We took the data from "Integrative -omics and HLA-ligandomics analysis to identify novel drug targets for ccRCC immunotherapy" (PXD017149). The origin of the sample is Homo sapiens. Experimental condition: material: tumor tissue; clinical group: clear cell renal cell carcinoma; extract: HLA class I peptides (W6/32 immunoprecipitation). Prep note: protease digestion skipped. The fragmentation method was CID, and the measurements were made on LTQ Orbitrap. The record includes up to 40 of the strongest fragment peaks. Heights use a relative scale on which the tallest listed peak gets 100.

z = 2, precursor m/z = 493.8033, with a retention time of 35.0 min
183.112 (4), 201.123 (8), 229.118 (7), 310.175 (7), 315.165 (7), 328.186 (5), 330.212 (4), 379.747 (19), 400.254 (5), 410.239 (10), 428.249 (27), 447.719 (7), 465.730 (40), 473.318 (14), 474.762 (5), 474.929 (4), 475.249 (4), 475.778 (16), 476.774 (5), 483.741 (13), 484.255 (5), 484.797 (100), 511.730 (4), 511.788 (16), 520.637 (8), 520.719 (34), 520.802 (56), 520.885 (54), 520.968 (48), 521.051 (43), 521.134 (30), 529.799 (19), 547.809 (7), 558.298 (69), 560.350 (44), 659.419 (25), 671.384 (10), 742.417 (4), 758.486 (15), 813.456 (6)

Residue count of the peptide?
Residue count: 9.

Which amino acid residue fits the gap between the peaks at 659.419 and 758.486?
The gap equals 99.067 and corresponds to valine (V), which has a residue mass of 99.068.

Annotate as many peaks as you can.
a2 (201.123), b2 (229.118), b3-H2O (310.175), b3 (328.186), y6^2 (330.212), y7^2 (379.747), y4 (473.318), parent-H2O^2 (484.797), y5 (560.350), y6 (659.419), y7 (758.486)

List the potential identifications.
EVVVSGKLR [99%]

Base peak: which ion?
At m/z 484.797 the ion is parent-H2O^2, which denotes the whole peptide after loss of water.